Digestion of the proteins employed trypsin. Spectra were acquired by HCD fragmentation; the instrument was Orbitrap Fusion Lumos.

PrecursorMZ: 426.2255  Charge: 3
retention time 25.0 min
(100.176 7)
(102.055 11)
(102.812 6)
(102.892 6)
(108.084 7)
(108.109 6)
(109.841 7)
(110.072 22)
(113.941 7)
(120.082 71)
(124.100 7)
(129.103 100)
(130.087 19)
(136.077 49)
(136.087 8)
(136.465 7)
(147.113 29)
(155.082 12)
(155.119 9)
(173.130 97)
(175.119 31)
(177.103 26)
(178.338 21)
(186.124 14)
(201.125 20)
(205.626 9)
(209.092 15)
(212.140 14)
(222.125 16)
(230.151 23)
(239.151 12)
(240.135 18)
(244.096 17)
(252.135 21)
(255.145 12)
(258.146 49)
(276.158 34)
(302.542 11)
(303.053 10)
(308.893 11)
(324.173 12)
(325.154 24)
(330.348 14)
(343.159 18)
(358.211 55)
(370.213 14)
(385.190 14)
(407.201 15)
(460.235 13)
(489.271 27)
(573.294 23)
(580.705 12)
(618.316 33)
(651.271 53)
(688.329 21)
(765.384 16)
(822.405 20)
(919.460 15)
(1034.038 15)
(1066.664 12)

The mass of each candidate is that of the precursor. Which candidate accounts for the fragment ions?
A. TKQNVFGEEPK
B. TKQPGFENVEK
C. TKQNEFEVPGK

Selected: B, TKQPGFENVEK. Tally of matched b and y ions: 5 for A, 10 for B and 5 for C.

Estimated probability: 99%
Annotated peaks: 102.055 is imm(E), 120.082 is imm(F), 129.103 is y1-H2O, 130.087 is y1-NH3, 147.113 is y1, 212.140 is b2-H2O, 230.151 is b2, 258.146 is y2-H2O, 276.158 is y2, 358.211 is b3, 460.235 is y8²⁺, 489.271 is y4, 618.316 is y5, 765.384 is y6, 822.405 is y7, 919.460 is y8